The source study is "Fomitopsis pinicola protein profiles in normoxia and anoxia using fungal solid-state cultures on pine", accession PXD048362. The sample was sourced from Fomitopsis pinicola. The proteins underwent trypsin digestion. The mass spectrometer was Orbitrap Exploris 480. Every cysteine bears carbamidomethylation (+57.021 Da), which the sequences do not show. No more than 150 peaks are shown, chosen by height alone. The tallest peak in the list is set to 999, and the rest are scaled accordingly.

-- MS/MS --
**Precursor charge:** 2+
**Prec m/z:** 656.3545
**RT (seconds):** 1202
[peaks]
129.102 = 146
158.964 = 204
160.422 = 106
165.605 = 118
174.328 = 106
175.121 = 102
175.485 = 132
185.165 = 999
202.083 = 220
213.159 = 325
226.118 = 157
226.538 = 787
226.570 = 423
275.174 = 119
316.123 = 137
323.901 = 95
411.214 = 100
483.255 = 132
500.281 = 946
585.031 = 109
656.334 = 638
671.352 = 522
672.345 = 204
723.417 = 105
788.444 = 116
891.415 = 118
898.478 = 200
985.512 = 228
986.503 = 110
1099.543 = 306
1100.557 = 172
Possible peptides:
1. VINSNIGNPQQK, probability 99%
Elemental formula: C55H94N18O19 | Calculated mass: 1310.6943 Da | Mass error: +0.1 ppm | Neutral mass: 1310.694 Da | Residues the ladder does not order: V1-I2, N5-I6, G7-N8, P9-Q10, Q11-K12
Peak identities: y2 (275.174) | y4 (500.281) | y6 (671.352) | y8 (898.478) | y9 (985.512) | y10 (1099.543) | b2 (213.159) | y1-H2O (129.102) | y4-NH3 (483.255) | a2 (185.165) | internal NS (202.083) | internal PQ (226.118)